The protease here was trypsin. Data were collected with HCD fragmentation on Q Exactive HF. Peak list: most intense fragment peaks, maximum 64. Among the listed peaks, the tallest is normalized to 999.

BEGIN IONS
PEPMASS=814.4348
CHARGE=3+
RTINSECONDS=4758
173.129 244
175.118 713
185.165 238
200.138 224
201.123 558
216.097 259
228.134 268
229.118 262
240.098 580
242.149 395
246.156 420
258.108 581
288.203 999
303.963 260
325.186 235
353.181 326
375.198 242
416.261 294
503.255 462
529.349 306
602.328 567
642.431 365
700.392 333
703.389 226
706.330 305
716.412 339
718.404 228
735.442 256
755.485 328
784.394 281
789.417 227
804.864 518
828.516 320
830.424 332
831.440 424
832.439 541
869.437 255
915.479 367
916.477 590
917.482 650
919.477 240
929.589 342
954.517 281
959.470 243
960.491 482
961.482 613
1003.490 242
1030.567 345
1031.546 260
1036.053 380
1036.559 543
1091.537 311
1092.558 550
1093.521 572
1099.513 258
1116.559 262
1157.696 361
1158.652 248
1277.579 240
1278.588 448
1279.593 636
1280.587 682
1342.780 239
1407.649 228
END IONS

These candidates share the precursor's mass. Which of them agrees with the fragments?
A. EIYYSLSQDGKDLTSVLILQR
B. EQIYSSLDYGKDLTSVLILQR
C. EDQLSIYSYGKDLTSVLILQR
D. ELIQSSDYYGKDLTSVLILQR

Pick B, EQIYSSLDYGKDLTSVLILQR.

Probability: 99%
Matched peaks: y1 = 175.12; b2 = 258.11; b2-H2O = 240.10; y18^2 iso1 = 1036.56; y18^2 = 1036.05; y5 = 642.43; y10 = 1157.70; y8 = 929.59; b3-H2O = 353.18; y7 = 828.52; y4 = 529.35; y3 = 416.26; y17^2 = 954.52; b9 = 1099.51; y12 = 1342.78